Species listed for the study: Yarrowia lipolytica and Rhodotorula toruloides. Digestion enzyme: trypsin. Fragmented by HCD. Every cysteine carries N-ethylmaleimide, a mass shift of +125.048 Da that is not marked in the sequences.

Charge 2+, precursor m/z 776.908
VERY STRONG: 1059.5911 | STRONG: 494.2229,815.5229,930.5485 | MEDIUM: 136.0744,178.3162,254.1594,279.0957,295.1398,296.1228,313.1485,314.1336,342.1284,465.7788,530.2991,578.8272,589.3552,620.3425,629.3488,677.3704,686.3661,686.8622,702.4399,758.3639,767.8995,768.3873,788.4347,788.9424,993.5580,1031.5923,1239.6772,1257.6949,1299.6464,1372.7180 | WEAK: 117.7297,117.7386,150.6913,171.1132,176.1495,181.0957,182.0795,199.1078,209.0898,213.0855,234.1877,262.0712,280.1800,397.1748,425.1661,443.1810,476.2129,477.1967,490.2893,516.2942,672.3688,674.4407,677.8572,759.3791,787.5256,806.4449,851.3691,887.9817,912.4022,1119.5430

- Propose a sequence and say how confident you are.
  RPHVVILDEPTNY, probability 99%

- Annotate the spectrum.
  136.0744 imm(Y), 171.1132 internal PT-CO, 181.0957 internal PT-H2O, 182.0795 y1, 199.1078 internal PT, 254.1594 b2, 279.0957 y2-NH3, 295.1398 internal PTN-H2O, 296.1228 y2, 313.1485 internal PTN, 342.1284 internal DEP, 397.1748 y3, 465.7788 b8²⁺, 476.2129 y4-H2O, 477.1967 y4-NH3, 490.2893 b4, 494.2229 y4, 530.2991 b9²⁺, 578.8272 b10²⁺, 589.3552 b5, 620.3425 b11-H2O²⁺, 629.3488 b11²⁺, 674.4407 a6, 677.3704 b12-H2O²⁺, 677.8572 b12-NH3²⁺, 686.3661 b12²⁺, 702.4399 b6, 767.8995 p-H2O²⁺, 768.3873 p-NH3²⁺, 787.5256 a7, 815.5229 b7, 851.3691 y7, 930.5485 b8, 1031.5923 a9, 1059.5911 b9, 1239.6772 b11-H2O, 1257.6949 b11, 1299.6464 y11

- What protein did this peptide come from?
  Elongation factor 3 (Rt10032_c08g3424, A0A511KGA9, Rhodotorula toruloides), residues 939 to 951 (other genes whose proteins hold it: 2).

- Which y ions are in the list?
  y1, y2, y3, y4, y7 and y11.

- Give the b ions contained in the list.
  b2, b4, b5, b6, b7, b8, b9, b10, b11 and b12.

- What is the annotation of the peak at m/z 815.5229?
  Ion: b7. m/z: 815.5229. Corresponds to the first 7 residues (RPHVVIL), charge 1+.